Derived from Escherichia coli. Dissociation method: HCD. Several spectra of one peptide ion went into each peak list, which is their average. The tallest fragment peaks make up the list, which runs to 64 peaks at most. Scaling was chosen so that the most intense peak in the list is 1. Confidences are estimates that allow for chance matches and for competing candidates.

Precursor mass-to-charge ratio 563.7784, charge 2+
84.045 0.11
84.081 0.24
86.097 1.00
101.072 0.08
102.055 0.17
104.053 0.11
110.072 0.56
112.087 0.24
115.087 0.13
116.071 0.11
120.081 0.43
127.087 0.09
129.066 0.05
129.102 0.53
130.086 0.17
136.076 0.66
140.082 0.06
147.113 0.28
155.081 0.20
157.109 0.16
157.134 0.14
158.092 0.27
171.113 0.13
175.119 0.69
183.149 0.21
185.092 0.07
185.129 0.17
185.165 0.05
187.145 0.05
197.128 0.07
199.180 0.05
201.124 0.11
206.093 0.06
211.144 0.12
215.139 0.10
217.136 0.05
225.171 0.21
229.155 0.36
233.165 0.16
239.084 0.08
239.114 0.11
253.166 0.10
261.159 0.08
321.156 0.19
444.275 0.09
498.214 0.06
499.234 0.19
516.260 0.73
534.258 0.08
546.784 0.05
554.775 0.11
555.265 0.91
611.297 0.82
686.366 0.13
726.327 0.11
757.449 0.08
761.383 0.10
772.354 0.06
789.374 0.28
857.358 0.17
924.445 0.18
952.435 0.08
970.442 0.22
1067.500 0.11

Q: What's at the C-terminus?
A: Arginine, i.e. R.

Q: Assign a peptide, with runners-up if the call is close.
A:
- RLMDLGCYR (0.99)

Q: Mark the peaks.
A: 175.119 [y1], 498.214 [y4], 611.297 [y5], 726.327 [y6], 857.358 [y7], 970.442 [y8], 516.260 [b4], 686.366 [b6], 789.374 [b7], 952.435 [b8], 157.109 [y1-H2O], 158.092 [y1-NH3], 321.156 [y2-NH3], 253.166 [b2-NH3], 499.234 [b4-NH3], 772.354 [b7-NH3], 761.383 [a7], 924.445 [a8], 554.775 [p-H2O++], 555.265 [p-NH3++], 171.113 [internal-LG], 86.097 [Imm-L/I], 104.053 [Imm-M], 112.087 [Imm-R-NH3], 136.076 [Imm-Y]

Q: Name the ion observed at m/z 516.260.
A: m/z 516.260 = b4; the first 4 residues (RLMD), charge 1+.

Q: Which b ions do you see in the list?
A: b4, b6, b7 and b8.

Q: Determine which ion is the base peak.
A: The signal at m/z 86.097 corresponds to Imm-L/I, namely the immonium ion of leucine or isoleucine.

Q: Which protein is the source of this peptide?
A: Small ribosomal subunit protein uS13 (rpsM, P0A7S9), residues 79 to 87.